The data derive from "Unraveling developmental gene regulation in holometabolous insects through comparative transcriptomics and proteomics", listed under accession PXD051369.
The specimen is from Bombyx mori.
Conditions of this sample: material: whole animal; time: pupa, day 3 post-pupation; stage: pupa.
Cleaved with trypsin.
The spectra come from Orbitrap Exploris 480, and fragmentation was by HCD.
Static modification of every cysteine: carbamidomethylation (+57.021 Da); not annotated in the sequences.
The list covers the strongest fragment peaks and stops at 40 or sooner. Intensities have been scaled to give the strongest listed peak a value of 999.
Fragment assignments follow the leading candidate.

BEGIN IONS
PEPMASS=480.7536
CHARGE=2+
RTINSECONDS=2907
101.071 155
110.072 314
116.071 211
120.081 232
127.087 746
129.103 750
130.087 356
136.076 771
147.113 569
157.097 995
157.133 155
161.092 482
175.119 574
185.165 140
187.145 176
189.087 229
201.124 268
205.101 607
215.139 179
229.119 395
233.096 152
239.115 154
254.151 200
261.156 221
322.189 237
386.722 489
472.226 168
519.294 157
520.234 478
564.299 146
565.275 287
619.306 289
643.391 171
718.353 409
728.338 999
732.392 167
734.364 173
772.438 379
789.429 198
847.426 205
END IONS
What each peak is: 147.113 is y1 +K; 261.156 is y2 +N; 520.234 is y5 +GSD; 619.306 is y6 +V; 732.392 is y7 +L; 229.119 is b2 +LD; 129.103 is y1-H2O; 130.087 is y1-NH3; 201.124 is a2
Matches:
1. LDLVGSDNK [99%]
Modified residues: none
Calculated mass: 959.4924 Da
Precursor mass error: +0.3 ppm
Explained intensity: 25%
Organism: Bombyx mori
Neutral mass: 959.493 Da